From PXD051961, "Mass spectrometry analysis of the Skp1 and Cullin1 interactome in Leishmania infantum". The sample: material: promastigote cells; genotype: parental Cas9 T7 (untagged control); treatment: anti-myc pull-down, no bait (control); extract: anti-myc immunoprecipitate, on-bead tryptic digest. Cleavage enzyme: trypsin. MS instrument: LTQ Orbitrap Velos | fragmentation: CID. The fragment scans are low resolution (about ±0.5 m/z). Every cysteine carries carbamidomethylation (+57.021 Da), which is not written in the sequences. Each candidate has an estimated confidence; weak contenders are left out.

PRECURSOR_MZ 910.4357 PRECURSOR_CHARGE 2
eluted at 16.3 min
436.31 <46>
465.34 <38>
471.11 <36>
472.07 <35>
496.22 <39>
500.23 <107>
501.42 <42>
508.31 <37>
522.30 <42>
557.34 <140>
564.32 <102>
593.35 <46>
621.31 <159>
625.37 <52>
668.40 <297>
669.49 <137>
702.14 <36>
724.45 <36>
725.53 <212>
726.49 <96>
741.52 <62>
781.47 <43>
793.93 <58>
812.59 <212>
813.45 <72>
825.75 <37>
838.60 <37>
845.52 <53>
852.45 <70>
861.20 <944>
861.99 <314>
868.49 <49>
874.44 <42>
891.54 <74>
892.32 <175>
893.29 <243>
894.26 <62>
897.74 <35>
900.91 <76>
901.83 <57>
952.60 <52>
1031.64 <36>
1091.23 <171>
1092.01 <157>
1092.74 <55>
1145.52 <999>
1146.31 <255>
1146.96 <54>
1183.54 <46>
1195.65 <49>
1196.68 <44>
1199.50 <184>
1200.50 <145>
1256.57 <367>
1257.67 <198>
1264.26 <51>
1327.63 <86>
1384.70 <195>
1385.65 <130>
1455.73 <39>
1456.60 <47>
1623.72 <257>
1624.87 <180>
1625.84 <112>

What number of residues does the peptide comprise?
A total of 18 residues.

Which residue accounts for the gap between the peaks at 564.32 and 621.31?
A difference of 56.99 is observed; it matches glycine (G), residue mass 57.02.

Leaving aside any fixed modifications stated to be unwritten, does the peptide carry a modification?
None.

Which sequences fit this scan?
1) VPPAAGAGPAYQDEYGTR, 99%

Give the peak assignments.
496.22 = y(4); 625.37 = y(5); 868.49 = y(7); 1199.50 = y(10); 1256.57 = y(11); 1327.63 = y(12); 1384.70 = y(13); 1455.73 = y(14); 1623.72 = y(16); 812.59 = y(16)²⁺; 861.20 = y(17)²⁺; 436.31 = b(5); 564.32 = b(7); 621.31 = b(8); 952.60 = b(11); 1195.65 = b(13); 465.34 = a(6); 593.35 = a(8); 1196.68 = b(13) 13C; 1200.50 = y(10) 13C; 1257.67 = y(11) 13C; 1385.65 = y(13) 13C; 1624.87 = y(16) 13C